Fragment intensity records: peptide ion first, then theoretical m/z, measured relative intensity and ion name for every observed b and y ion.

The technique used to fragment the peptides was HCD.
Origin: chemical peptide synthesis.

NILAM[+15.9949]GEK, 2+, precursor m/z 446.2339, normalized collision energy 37
BEGIN PEAKS
664.333 1000 [y6]
333.177 951 [y3]
551.249 902 [y5]
228.134 537 [b2]
147.113 488 [y1]
480.212 439 [y4]
276.155 171 [y2]
341.218 98 [b3]
END PEAKS

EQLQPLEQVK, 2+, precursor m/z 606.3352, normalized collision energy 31
BEGIN PEAKS
713.419 1000 [y6]
258.108 240 [b2]
954.562 180 [y8]
371.193 70 [b3]
503.282 70 [y4]
841.478 70 [y7]
357.213 60 [y6^2+]
374.240 40 [y3]
147.113 30 [y1]
616.366 30 [y5]
246.181 20 [y2]
499.251 10 [b4]
END PEAKS

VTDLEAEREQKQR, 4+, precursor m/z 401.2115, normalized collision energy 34
BEGIN PEAKS
587.302 1000 [y9^2+]
522.781 710 [y8^2+]
643.844 700 [y10^2+]
201.123 390 [b2]
701.358 290 [y11^2+]
175.119 120 [y1]
422.741 110 [y6^2+]
487.262 90 [y7^2+]
303.178 50 [y2]
559.331 40 [y4]
431.272 30 [y3]
688.374 30 [y5]
316.150 20 [b3]
429.565 20 [y10^3+]
END PEAKS

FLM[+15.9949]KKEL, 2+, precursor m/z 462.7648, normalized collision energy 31
BEGIN PEAKS
664.370 1000 [y5]
389.239 690 [y3]
517.334 360 [y4]
261.160 340 [b2]
397.217 240 [b6^2+]
777.454 220 [y6]
132.102 210 [y1]
332.696 200 [b5^2+]
408.195 120 [b3]
536.290 80 [b4]
END PEAKS